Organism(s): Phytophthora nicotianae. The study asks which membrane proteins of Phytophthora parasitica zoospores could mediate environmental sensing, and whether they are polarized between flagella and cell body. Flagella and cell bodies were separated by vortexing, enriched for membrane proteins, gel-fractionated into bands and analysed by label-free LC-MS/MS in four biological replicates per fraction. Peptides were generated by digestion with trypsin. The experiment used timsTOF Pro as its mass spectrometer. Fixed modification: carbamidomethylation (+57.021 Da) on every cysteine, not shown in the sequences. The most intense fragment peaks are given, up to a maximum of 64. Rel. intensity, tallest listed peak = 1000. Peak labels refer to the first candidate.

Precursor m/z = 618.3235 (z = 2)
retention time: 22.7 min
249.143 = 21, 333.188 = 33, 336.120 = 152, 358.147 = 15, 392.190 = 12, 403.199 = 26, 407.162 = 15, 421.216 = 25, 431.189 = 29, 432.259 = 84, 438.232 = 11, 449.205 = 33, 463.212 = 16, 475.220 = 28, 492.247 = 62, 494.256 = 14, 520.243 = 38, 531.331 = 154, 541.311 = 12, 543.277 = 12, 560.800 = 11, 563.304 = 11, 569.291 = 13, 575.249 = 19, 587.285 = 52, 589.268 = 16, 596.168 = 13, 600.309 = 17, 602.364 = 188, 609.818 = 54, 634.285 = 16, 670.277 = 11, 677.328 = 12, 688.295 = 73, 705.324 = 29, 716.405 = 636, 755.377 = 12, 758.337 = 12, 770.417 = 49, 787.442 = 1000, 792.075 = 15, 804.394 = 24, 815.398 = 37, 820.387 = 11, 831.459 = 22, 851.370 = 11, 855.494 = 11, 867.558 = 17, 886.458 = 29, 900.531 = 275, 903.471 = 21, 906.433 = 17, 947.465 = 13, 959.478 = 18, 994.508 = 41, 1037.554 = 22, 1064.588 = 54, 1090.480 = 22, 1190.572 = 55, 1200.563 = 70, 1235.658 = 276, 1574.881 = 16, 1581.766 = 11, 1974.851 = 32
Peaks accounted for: y3 = 333.188, y4 = 432.259, y5 = 531.331, y6 = 602.364, y7 = 716.405, y8 = 787.442, y9 = 900.531, b3 = 336.120, b4 = 449.205, b5 = 520.243, b6 = 634.285, b7 = 705.324, b8 = 804.394, b9 = 903.471, y8-NH3 = 770.417, b4-H2O = 431.189, b7-NH3 = 688.295, a5 = 492.247, a7 = 677.328, p-NH3++ = 609.818
Suggested sequence: GDYLANAVVASR - 99%
Chemical formula: C53H86N16O18
Share of listed intensity explained: 71%
Bonds covered: 7 of 11
Neutral mass: 1234.632 Da